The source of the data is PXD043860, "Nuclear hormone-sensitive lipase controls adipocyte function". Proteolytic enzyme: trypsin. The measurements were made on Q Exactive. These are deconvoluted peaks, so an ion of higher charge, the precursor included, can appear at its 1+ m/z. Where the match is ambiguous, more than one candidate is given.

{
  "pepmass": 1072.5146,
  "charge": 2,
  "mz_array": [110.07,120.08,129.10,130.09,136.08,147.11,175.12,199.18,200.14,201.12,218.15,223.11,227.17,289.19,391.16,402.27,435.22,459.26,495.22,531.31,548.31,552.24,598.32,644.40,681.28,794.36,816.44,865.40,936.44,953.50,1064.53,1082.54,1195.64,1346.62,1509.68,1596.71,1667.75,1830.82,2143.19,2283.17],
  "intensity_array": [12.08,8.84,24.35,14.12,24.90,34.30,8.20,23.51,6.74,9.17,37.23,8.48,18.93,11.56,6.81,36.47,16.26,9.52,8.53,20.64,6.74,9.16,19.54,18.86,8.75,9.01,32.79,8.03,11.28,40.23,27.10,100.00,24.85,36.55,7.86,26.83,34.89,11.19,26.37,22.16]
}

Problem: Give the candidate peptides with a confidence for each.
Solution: LLSYASYC[Trioxidation]IEHGDLELAAK
Posterior probability: 90%
Other contenders: none in contention

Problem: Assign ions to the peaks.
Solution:
y1	147.11
y2	218.15
y3	289.19
y4	402.27
y5	531.31
y6	644.40
y8	816.44
y9	953.50
y10	1082.54
y11	1195.64
y11++	598.32
y12	1346.62
y13	1509.68
y14	1596.71
y15	1667.75
y16	1830.82
b2	227.17
b5	548.31
y1-H2O	129.10
y1-NH3	130.09
y2-H2O	200.14
y2-NH3	201.12
y10-H2O	1064.53
b4-H2O	459.26
a2	199.18
int(LSYA)	435.22
immonium H	110.07
immonium Y	136.08

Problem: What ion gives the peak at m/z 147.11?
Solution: The peak at m/z 147.11 belongs to y1, i.e. the last residue (K), charge 1+.

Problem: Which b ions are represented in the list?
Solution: b2 and b5.

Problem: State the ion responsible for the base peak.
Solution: The m/z 1082.54 peak is y10, meaning the last 10 residues (EHGDLELAAK), charge 1+.